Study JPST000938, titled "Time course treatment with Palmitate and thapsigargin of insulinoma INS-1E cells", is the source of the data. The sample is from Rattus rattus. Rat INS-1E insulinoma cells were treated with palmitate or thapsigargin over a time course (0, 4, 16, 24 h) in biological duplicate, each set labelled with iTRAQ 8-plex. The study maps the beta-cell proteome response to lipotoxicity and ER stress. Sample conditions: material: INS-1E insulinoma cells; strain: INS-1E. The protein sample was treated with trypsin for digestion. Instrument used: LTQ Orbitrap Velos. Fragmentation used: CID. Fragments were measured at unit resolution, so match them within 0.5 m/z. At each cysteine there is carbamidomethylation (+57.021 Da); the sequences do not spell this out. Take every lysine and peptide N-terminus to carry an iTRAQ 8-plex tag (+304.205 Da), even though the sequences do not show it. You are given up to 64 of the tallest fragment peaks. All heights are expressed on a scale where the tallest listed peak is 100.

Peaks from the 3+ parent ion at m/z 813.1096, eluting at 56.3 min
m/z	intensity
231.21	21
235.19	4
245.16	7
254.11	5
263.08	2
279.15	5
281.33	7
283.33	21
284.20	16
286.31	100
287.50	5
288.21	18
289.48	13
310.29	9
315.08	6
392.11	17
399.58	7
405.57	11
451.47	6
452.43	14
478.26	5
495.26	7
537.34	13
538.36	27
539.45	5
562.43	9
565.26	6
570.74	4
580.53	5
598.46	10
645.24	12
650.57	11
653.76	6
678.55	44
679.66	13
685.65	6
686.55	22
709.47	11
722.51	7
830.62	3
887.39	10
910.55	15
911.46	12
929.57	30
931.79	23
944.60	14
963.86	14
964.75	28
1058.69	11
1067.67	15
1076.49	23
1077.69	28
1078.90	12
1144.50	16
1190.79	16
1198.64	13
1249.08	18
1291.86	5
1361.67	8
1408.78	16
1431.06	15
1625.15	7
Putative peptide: FLILGDIDGLM[Oxidation]DEFSK (prob. 0.99)
Elemental formula: C97[13C]14H177N23[15N]2O33S
Calculated monoisotopic mass: 2436.3072 Da
Mass error: -0.1 ppm
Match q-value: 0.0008
Peak identities: b2++ = 283.33 | y1 = 451.47 | b1 = 452.43 | a2 = 537.34 | y2 = 538.36 | y2 M+1 = 539.45 | b2 = 565.26 | a3 = 650.57 | b3 = 678.55 | b3 M+1 = 679.66 | y3 = 685.65 | b5-H2O = 830.62 | y5 = 929.57 | b6 = 963.86 | b7-H2O or y6-H2O = 1058.69 | y6 = 1076.49 | y9 = 1361.67